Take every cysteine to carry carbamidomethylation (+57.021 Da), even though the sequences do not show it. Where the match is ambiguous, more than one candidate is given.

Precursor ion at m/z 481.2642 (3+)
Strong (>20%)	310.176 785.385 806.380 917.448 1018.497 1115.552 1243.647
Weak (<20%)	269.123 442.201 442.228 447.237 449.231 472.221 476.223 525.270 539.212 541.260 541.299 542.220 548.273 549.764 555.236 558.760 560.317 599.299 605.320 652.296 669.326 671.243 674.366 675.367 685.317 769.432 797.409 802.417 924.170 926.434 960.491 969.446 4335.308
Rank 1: VVKPTDQNIHYK, high, 99%
Modified residues: none; Elemental formula: C65H104N18O19; Calculated monoisotopic mass: 1440.7725 Da; Error: -1.2 ppm; Explained intensity: 53%; Cleavages seen: 9 of 11; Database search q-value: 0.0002; Order not shown by the fragments: Y11-K12
Identified fragments: y2 (310.176) | y3 (447.237) | y4 (560.317) | y5 (674.366) | y6 (802.417) | y7 (917.448) | y8 (1018.497) | y9 (1115.552) | y10 (1243.647) | y6-17 (785.385) | y9-17(2+) (549.764) | int KPTD (442.228)

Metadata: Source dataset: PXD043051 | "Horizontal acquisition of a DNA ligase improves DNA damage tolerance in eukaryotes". Species sampled: Adineta vaga. Experimental condition: material: whole animal soluble protein extract. The digesting enzyme was trypsin. Measurements were performed with timsTOF Pro as the instrument.